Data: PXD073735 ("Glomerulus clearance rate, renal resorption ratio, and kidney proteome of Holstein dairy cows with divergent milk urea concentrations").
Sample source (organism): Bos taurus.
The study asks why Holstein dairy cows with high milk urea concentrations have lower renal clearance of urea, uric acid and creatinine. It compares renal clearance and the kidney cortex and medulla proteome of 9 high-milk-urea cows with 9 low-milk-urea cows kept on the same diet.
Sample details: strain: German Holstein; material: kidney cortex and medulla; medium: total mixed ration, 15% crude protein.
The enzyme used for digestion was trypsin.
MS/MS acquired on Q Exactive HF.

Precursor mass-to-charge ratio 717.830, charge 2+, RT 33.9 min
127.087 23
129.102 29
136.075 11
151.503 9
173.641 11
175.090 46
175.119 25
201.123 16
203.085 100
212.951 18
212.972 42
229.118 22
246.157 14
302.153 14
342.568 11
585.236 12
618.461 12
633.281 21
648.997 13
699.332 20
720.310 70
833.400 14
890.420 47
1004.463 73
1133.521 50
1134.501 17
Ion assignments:
a2 175.090
y1 175.119
internal-LS 201.123
b2 203.085
internal-VE 229.118
y2 246.157
b3 302.153
b6-NH3 585.236
y5 633.281
y6 720.310
y7 833.400
y8 890.420
y9 1004.463
Putative peptide: AMVENGLSEEEAR - 0.99
Chemical formula: C57H95N17O24S
Source protein: Malic enzyme (ME2, A0A3Q1MWG7)
Species: Bos taurus
Precursor neutral mass: 1433.645 Da
Termini: one end was not made by the enzyme